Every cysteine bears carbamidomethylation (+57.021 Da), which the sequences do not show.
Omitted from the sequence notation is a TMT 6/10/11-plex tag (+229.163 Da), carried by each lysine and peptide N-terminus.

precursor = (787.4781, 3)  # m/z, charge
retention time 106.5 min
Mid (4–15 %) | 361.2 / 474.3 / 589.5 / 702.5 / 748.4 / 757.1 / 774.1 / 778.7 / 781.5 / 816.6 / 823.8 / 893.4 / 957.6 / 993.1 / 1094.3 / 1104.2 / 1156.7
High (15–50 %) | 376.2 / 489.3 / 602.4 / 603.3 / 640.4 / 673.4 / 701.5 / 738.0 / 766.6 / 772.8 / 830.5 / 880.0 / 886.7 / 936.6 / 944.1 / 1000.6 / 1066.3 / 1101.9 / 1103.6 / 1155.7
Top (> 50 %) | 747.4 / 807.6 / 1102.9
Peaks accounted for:
y1 +K	376.2
y2 +L	489.3
y3 +I	602.4
y4 +V	701.5
y6 +GQ	886.7
y7 +A	957.6
y9 +PT	1155.7
y10^2+ +K	757.1
y11^2+ +T	807.6
y13^2+ +GD	893.4
y14^2+ +T	944.1
y15^2+ +I	1000.6
b1 +M	361.2
b2 +I	474.3
b5 +TGD	747.4
b7^2+ +TK	603.3
b10^2+ +PTA	738.0
b11^2+ +G	766.6
b12^2+ +Q	830.5
b13^2+ +V	880.0
b14^2+ +I	936.6
b15^2+ +L	993.1
precursor-H2O^3+	781.5
b5 13C	748.4
y9 13C	1156.7
Candidate: MITGDTKPTAGQVILK - 99%
Molecular formula: C97[13C]12H189N22[15N]3O29S | Theoretical neutral mass: 2359.4117 Da | Precursor mass error: +0.3 ppm | Intensity explained: 65% | From protein: ATP-binding cassette sub-family A member 9 (ABCA9, Q8IUA7) | Protein positions: 1338-1353 | Organism: Homo sapiens | Observed mass: 2359.412 Da | Residues whose order the peaks leave open: G4-D5, P8-T9

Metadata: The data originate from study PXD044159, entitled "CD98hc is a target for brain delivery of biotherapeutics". The sample derives from Homo sapiens. Peptides were produced with trypsin as the protease. These are CID spectra acquired on Orbitrap Fusion. Fragment m/z values are accurate only to about 0.5.